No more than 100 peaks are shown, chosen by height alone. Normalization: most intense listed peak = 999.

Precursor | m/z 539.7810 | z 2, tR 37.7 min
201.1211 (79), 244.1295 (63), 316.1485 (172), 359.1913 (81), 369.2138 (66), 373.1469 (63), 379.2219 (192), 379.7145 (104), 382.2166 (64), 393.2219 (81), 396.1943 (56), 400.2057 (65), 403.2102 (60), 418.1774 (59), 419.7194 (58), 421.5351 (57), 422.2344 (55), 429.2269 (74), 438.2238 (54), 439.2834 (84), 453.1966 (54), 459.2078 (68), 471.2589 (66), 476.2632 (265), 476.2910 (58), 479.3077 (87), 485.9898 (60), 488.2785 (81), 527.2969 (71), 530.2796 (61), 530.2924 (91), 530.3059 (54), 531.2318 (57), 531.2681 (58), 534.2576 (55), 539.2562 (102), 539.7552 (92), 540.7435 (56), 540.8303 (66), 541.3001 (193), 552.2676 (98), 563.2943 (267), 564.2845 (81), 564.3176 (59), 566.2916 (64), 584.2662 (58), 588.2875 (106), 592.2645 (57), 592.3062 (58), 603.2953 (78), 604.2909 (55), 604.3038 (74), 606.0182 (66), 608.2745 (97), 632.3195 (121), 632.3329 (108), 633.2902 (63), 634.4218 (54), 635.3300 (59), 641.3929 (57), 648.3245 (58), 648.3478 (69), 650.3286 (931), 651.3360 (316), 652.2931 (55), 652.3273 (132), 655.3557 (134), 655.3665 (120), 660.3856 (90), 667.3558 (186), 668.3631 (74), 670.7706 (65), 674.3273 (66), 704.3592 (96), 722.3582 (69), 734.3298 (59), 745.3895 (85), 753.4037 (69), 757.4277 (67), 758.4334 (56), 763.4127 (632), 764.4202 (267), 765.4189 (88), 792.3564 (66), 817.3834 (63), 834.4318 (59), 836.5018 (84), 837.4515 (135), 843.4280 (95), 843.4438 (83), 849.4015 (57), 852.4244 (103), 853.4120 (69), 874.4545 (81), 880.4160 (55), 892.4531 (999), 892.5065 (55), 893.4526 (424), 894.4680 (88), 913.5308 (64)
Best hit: SVELSSMGIR - almost certain
Bonds covered: 6 of 9
Interpreted peaks: 316.15 b3, 429.23 b4, 438.22 y8-NH3(2+), 476.26 y4, 531.27 prec-NH3(2+), 563.29 y5, 603.30 b6, 632.32 y6-H2O, 633.29 y6-NH3, 650.33 y6, 651.34 y6 iso1, 734.33 b7, 745.39 y7-H2O, 763.41 y7, 764.42 y7 iso1, 765.42 y7 iso2, 874.45 y8-H2O, 892.45 y8, 893.45 y8 iso1

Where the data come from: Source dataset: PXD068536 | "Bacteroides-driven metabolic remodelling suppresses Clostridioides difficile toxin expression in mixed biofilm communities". The sample material stems from Phocaeicola dorei CL02T00C15. Proteolysis: trypsin. The instrument was timsTOF Pro.